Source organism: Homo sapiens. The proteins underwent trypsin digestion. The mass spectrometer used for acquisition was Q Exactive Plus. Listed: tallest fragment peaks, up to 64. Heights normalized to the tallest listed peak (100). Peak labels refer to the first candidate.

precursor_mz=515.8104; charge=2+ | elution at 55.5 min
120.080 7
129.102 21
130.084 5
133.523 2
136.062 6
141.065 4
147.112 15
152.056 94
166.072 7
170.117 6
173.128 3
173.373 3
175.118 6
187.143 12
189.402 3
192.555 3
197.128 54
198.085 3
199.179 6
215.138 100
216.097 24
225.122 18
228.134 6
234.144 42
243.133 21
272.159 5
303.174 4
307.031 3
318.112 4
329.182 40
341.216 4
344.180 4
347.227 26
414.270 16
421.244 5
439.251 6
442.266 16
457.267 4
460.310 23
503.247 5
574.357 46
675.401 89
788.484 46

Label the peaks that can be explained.
129.102 [y1-H2O] | 130.084 [y1-NH3] | 147.112 [y1] | 198.085 [internal-TN-H2O] | 215.138 [a2] | 216.097 [internal-TN] | 225.122 [b2-H2O] | 228.134 [internal-NL] | 234.144 [y2] | 243.133 [b2] | 329.182 [internal-LTN] | 341.216 [internal-NLL] | 347.227 [y3] | 439.251 [b4-H2O] | 442.266 [internal-LLTN] | 457.267 [b4] | 460.310 [y4] | 574.357 [y5] | 675.401 [y6] | 788.484 [y7]

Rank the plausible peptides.
ELLTNLLSK - near certain

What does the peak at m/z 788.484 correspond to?
m/z 788.484: y7, the last 7 residues (LTNLLSK), charge 1+.

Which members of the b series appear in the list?
b2 and b4.